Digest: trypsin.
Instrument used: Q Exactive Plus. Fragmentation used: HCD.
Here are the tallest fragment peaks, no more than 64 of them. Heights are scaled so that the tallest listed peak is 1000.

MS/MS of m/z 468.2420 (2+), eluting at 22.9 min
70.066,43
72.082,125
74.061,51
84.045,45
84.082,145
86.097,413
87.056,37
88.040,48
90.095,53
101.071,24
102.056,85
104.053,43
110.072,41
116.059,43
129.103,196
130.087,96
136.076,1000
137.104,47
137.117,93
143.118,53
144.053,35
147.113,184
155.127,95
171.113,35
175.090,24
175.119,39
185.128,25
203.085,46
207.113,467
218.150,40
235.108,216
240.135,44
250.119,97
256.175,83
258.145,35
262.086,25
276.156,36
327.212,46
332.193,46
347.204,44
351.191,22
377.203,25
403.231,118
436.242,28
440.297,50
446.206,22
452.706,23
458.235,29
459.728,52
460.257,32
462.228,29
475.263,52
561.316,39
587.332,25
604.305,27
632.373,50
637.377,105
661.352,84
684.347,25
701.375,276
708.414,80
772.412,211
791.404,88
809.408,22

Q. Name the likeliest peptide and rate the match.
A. YANM[+15.9949]LATK[+8.0142]
Certainty: secure, 99%
Other candidates: none

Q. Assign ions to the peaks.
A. [(74.061, "imm T"), (86.097, "imm L/I"), (87.056, "imm N"), (104.053, "imm M"), (136.076, "imm Y"), (137.117, "y1-H2O"), (155.127, "y1"), (185.128, "int. LA"), (207.113, "a2"), (235.108, "b2"), (256.175, "y2"), (262.086, "int. NM[+15.9949]"), (327.212, "y3"), (351.191, "y6^2"), (436.242, "precursor-CH4SO^2"), (440.297, "y4"), (446.206, "int. ANM[+15.9949]L"), (459.728, "precursor-NH3^2"), (587.332, "y5"), (637.377, "y6-CH4SO"), (684.347, "y6-NH3"), (701.375, "y6"), (708.414, "y7-CH4SO"), (772.412, "y7")]

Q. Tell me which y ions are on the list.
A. y1, y2, y3, y4, y5, y6 and y7.

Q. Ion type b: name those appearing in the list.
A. b2.

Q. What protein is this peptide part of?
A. CDK5RAP3 protein homolog (CG30291, Q95SK3), residues 432 to 439.